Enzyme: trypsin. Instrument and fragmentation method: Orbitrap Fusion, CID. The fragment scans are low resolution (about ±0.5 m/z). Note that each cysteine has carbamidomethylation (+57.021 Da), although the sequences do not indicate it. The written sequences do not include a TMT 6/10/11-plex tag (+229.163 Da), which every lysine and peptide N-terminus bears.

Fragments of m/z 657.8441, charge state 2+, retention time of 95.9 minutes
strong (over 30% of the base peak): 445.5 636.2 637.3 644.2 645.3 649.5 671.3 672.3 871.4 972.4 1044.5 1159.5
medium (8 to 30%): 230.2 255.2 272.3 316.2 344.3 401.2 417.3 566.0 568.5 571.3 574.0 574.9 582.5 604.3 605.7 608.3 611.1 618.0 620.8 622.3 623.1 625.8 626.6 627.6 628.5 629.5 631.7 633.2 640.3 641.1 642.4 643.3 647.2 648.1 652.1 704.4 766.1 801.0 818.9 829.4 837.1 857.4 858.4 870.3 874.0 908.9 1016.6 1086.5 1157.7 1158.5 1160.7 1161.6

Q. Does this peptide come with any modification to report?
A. No, none to report.

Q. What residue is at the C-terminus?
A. Arginine (R)

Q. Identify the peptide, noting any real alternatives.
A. {"NTPEWWPR": 0.95}

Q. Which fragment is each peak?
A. 255.2 (y2-NH3), 272.3 (y2), 316.2 (a1), 344.3 (b1), 417.3 (a2), 445.5 (b2), 644.2 (y4), 671.3 (b4), 857.4 (b5), 870.3 (y6)